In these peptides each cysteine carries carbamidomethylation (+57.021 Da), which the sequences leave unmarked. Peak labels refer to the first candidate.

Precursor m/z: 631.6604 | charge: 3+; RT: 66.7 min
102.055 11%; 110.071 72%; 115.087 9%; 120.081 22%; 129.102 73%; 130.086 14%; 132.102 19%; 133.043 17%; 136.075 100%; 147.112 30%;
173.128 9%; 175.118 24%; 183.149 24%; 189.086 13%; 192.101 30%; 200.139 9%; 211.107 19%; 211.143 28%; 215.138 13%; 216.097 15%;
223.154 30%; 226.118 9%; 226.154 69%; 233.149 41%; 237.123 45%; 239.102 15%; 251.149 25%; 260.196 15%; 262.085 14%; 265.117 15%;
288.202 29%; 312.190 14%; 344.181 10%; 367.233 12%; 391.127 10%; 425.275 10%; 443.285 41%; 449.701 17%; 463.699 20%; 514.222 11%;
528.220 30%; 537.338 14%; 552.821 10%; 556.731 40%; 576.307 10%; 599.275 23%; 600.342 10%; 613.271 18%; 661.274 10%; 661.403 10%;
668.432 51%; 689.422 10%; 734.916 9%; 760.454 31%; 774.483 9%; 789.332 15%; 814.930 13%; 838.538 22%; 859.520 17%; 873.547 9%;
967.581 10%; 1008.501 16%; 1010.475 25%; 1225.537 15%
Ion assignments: 136.075 is Imm-Y, 110.071 is Imm-H, 226.154 is int PK, 668.432 is y6, 237.123 is a2, 233.149 is y2, 443.285 is y4, 556.731 is b9²⁺, 528.220 is b8²⁺, 211.143 is int LP, 183.149 is int LP-CO, 838.538 is y8, 463.699 is b7²⁺, 132.102 is y1, 613.271 is b10²⁺, 133.043 is Imm-C(cam), 1225.537 is b10, 265.117 is b2, 789.332 is b6, 262.085 is int TC, 537.338 is int PKPLT, 312.190 is int PLT, 215.138 is y2-H2O, 814.930 is y14²⁺, 102.055 is Imm-E, 425.275 is y4-H2O, 967.581 is y9, 661.274 is b5, 552.821 is y10²⁺, 734.916 is y13²⁺
Proposed peptides:
1. YTCHVQHEGLPKPLTL: 99%
Modified residues: only the fixed ones | Elemental formula: C85H133N23O24S | Explained intensity: 57% | Backbone bonds with an ion: 11 of 15 | Stretches of unproven order: Y1-T2, H4-V5, P11-K12, P13-L14

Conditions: This one is from Homo sapiens. Spectra were acquired by HCD fragmentation.